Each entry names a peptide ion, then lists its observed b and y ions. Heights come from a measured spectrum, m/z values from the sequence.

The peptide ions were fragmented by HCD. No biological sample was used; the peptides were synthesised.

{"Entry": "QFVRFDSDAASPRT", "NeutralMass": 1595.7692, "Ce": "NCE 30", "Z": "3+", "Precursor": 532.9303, "ms2": {"120.07": [2, "y1"], "187.11": [7, "y3^2"], "230.63": [8, "y4^2"], "266.15": [2, "y5^2"], "276.13": [5, "b2"], "276.17": [2, "y2"], "339.69": [2, "b5^2"], "373.22": [54, "y3"], "440.72": [2, "b7^2"], "460.25": [97, "y4"], "498.23": [5, "b8^2"], "531.29": [100, "y5"], "533.74": [4, "y10^2"], "602.33": [48, "y6"], "611.79": [15, "y11^2"], "612.79": [2, "b11^2"], "661.33": [54, "y12^2"], "717.35": [12, "y7"], "734.86": [21, "y13^2"], "793.40": [2, "b6"], "804.38": [12, "y8"], "880.43": [2, "b7"], "919.41": [2, "y9"], "995.46": [7, "b8"], "1066.48": [4, "y10"]}}

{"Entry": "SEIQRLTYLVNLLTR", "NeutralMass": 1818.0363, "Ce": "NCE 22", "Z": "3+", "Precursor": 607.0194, "ms2": {"175.12": [4, "y1"], "217.08": [23, "b2"], "276.17": [15, "y2"], "307.67": [3, "b5^2"], "308.69": [5, "y5^2"], "330.17": [4, "b3"], "358.23": [11, "y6^2"], "364.21": [4, "b6^2"], "389.25": [35, "y3"], "496.26": [30, "b8^2"], "502.33": [20, "y4"], "546.82": [3, "y9^2"], "552.81": [67, "b9^2"], "602.34": [33, "b10^2"], "614.33": [3, "b5"], "616.38": [100, "y5"], "659.36": [19, "b11^2"], "681.42": [6, "y11^2"], "715.45": [63, "y6"], "715.90": [23, "b12^2"], "727.41": [7, "b6"], "745.45": [18, "y12^2"], "772.45": [6, "b13^2"], "801.99": [53, "y13^2"], "822.97": [1, "b14^2"], "828.53": [19, "y7"], "991.52": [33, "b8"], "1092.64": [4, "y9"], "1104.60": [26, "b9"], "1203.67": [7, "b10"]}}

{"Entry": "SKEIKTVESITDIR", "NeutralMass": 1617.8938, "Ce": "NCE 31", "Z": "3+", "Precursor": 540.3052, "ms2": {"175.12": [7, "y1"], "216.13": [20, "b2"], "252.64": [2, "y4^2"], "288.20": [100, "y2"], "309.18": [2, "y5^2"], "344.21": [3, "b6^2"], "345.18": [10, "b3"], "393.74": [3, "b7^2"], "403.23": [9, "y3"], "458.26": [19, "b4"], "501.78": [6, "b9^2"], "504.28": [41, "y4"], "558.32": [2, "b10^2"], "581.33": [10, "y10^2"], "586.36": [4, "b5"], "608.84": [1, "b11^2"], "617.36": [10, "y5"], "637.87": [6, "y11^2"], "666.36": [7, "b12^2"], "687.40": [3, "b6"], "702.39": [15, "y12^2"], "704.39": [25, "y6"], "786.47": [2, "b7"], "833.44": [16, "y7"], "915.51": [3, "b8"], "932.50": [5, "y8"], "1002.55": [5, "b9"], "1033.55": [7, "y9"]}}

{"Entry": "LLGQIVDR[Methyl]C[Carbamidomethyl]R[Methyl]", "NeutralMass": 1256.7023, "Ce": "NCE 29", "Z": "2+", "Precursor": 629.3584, "ms2": {"189.13": [40, "y1"], "227.18": [29, "b2"], "349.17": [9, "y2"], "412.26": [44, "b4"], "487.76": [9, "y7^2"], "516.27": [48, "y8^2"], "519.28": [100, "y3"], "525.34": [11, "b5"], "572.82": [11, "y9^2"], "739.43": [38, "b7"], "1069.58": [24, "b9"]}}

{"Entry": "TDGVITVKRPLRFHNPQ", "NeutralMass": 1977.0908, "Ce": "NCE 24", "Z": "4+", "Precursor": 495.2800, "ms2": {"147.08": [12, "y1"], "217.08": [22, "b2"], "244.13": [14, "y2"], "274.10": [5, "b3"], "373.17": [3, "b4"], "485.79": [1, "b9^2"], "498.29": [5, "y12^3"], "535.98": [34, "y13^3"], "569.01": [7, "y14^3"], "579.00": [10, "b15^3"], "588.01": [100, "y15^3"], "611.35": [3, "b16^3"], "626.35": [43, "y16^3"], "646.87": [2, "y10^2"], "696.40": [3, "y11^2"], "746.93": [7, "y12^2"], "803.47": [8, "y13^2"]}}

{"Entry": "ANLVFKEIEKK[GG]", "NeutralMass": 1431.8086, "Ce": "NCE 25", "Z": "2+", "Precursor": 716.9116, "ms2": {"186.09": [29, "b2"], "261.16": [59, "y1"], "299.17": [71, "b3"], "389.25": [32, "y2"], "398.24": [30, "b4"], "444.76": [4, "y6^2"], "518.29": [28, "y3"], "545.31": [12, "b5"], "567.83": [16, "y8^2"], "624.37": [32, "y9^2"], "631.38": [12, "y4"], "681.39": [9, "y10^2"], "760.42": [30, "y5"], "802.45": [13, "b7"], "888.51": [37, "y6"], "915.53": [14, "b8"], "1035.58": [100, "y7"], "1044.57": [21, "b9"], "1134.65": [29, "y8"], "1172.67": [32, "b10"], "1247.74": [6, "y9"]}}

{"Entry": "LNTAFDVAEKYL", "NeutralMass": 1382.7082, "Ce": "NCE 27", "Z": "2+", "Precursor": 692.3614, "ms2": {"132.10": [23, "y1"], "228.13": [100, "b2"], "295.17": [74, "y2"], "329.18": [57, "b3"], "400.22": [34, "b4"], "423.26": [58, "y3"], "545.28": [21, "b10^2"], "547.29": [13, "b5"], "552.30": [23, "y4"], "578.80": [21, "y10^2"], "623.34": [58, "y5"], "626.81": [45, "b11^2"], "635.82": [13, "y11^2"], "722.41": [30, "y6"], "761.38": [17, "b7"], "837.44": [57, "y7"], "961.46": [32, "b9"], "984.50": [98, "y8"], "1055.54": [66, "y9"], "1089.56": [43, "b10"], "1156.59": [81, "y10"], "1270.63": [23, "y11"]}}

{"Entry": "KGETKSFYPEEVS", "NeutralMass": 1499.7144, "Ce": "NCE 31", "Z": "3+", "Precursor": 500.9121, "ms2": {"106.05": [86, "y1"], "186.12": [2, "b2"], "205.12": [15, "y2"], "315.17": [4, "b3"], "389.71": [1, "b7^2"], "416.21": [4, "b4"], "471.24": [16, "b8^2"], "519.77": [11, "b9^2"], "544.31": [5, "b5"], "560.26": [1, "y5"], "584.29": [53, "b10^2"], "648.81": [100, "b11^2"], "698.34": [10, "b12^2"], "778.41": [5, "b7"], "941.47": [29, "b8"], "1167.57": [2, "b10"], "1296.61": [5, "b11"]}}

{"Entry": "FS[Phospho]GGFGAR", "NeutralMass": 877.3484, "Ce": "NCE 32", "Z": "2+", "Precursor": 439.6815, "ms2": {"175.12": [62, "y1"], "225.63": [12, "y4^2"], "246.16": [8, "y2"], "303.18": [78, "y3"], "315.07": [8, "b2"], "450.25": [36, "y4"], "507.27": [68, "y5"], "564.29": [100, "y6"]}}

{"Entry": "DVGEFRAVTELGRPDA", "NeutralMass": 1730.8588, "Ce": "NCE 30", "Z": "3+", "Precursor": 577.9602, "ms2": {"215.10": [12, "b2"], "272.12": [2, "b3"], "302.13": [3, "y3"], "314.67": [1, "y6^2"], "515.26": [12, "y5"], "592.82": [2, "y11^2"], "628.34": [8, "y6"], "666.36": [17, "y12^2"], "715.87": [1, "b13^2"], "730.88": [4, "y13^2"], "757.38": [4, "y7"], "759.39": [100, "y14^2"], "775.37": [3, "b7"], "858.43": [6, "y8"], "874.44": [3, "b8"], "957.50": [1, "y9"], "1104.53": [2, "b10"]}}

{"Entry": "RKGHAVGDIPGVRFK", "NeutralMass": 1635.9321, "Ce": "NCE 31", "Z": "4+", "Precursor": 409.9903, "ms2": {"147.11": [6, "y1"], "240.15": [8, "b4^2"], "274.48": [2, "b8^3"], "275.66": [14, "b5^2"], "325.20": [14, "b6^2"], "342.22": [2, "b3"], "352.22": [46, "y6^2"], "353.71": [4, "b7^2"], "408.76": [3, "y7^2"], "411.22": [100, "b8^2"], "448.59": [1, "b13^3"], "450.28": [3, "y3"], "467.76": [16, "b9^2"], "479.28": [6, "b4"], "494.78": [3, "y9^2"], "544.32": [1, "y10^2"], "544.80": [1, "b11^2"], "549.35": [4, "y4"], "550.32": [3, "b5"], "606.37": [30, "y5"], "703.42": [34, "y6"], "821.44": [7, "b8"]}}

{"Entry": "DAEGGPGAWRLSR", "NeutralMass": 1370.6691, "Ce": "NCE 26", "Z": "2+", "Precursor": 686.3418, "ms2": {"175.12": [8, "y1"], "187.07": [4, "b2"], "262.15": [1, "y2"], "375.24": [1, "y3"], "471.77": [2, "y8^2"], "500.28": [3, "y9^2"], "528.79": [37, "y10^2"], "593.31": [4, "y11^2"], "628.83": [100, "y12^2"], "655.27": [1, "b8"], "1197.56": [4, "b12"]}}

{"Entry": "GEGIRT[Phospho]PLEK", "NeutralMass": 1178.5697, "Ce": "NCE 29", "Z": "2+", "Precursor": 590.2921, "ms2": {"147.11": [62, "y1"], "187.07": [10, "b2"], "244.09": [8, "b3"], "276.16": [46, "y2"], "389.24": [5, "y3"], "468.75": [4, "y7^2"], "486.29": [100, "y4"], "497.26": [33, "y8^2"], "513.28": [12, "b5"], "694.29": [39, "b6"], "823.41": [7, "y6"], "904.43": [40, "b8"], "936.49": [16, "y7"], "993.51": [9, "y8"], "1033.47": [44, "b9"]}}

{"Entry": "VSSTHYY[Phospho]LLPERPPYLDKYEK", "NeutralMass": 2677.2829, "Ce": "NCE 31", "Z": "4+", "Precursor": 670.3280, "ms2": {"147.11": [5, "y1"], "187.11": [8, "b2"], "276.16": [6, "y2"], "439.22": [7, "y3"], "459.67": [6, "b7^2"], "512.27": [19, "y12^3"], "516.22": [2, "b8^2"], "567.31": [10, "y4"], "576.80": [2, "y9^2"], "654.85": [4, "y10^2"], "675.31": [2, "b6"], "682.34": [3, "y5"], "719.37": [3, "y11^2"], "723.02": [1, "y16^3"], "763.86": [2, "b12^2"], "767.90": [100, "y12^2"], "768.71": [15, "y17^3"], "795.42": [3, "y6"], "802.39": [8, "y18^3"], "812.38": [3, "b13^2"], "824.44": [11, "y13^2"], "831.40": [32, "y19^3"], "860.41": [91, "y20^3"], "880.98": [5, "y14^2"], "918.34": [12, "b7"], "942.44": [2, "b15^2"], "1002.50": [5, "y15^2"], "1031.42": [23, "b8"], "1084.03": [8, "y16^2"], "1144.51": [5, "b9"], "1152.59": [6, "y9"]}}